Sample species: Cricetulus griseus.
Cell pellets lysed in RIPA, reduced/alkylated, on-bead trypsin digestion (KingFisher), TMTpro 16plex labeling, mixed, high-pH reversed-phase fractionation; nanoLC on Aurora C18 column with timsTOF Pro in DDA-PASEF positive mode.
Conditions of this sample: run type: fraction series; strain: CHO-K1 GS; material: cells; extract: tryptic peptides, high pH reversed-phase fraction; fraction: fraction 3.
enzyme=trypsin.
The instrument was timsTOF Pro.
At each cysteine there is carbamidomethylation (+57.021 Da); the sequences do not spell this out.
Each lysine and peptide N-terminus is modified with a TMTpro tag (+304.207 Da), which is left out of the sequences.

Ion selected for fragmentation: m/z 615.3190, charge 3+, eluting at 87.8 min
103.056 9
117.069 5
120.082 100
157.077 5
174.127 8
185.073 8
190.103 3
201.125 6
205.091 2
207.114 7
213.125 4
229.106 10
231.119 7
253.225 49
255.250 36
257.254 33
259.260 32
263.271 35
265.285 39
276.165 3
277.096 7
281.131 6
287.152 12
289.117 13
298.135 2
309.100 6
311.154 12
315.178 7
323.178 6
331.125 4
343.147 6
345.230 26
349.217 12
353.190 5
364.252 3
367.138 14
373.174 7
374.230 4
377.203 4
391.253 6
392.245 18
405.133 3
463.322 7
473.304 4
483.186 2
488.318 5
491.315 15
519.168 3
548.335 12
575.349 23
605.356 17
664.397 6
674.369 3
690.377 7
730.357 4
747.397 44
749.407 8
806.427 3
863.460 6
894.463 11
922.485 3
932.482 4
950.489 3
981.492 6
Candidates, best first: {"SVGGSGGGSFGDSLVTR": "99%"}
Molecular formula: C71[13C]7H127N21[15N]2O28
Backbone bonds with an ion: 13 of 16
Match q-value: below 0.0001
Protein match: Prelamin-A/C (Lmna, A0A9J7J7R1)
Species: Cricetulus griseus
Order taken from the database: S5-G6, L14-V15, T16-R17
Matched peaks: {"y2+": 276.165, "y4+": 488.318, "y5+": 575.349, "y6+": 690.377, "y7+": 747.397, "y8+": 894.463, "y9+": 981.492, "b1+": 392.245, "b2+": 491.315, "b3+": 548.335, "b4+": 605.356, "b6+": 749.407, "b7+": 806.427, "b8+": 863.460, "b9+": 950.489, "b2-H2O+": 473.304, "b5-H2O+": 674.369, "b9-H2O+": 932.482, "a1+": 364.252, "a2+": 463.322, "a9+": 922.485, "immonium F": 120.082}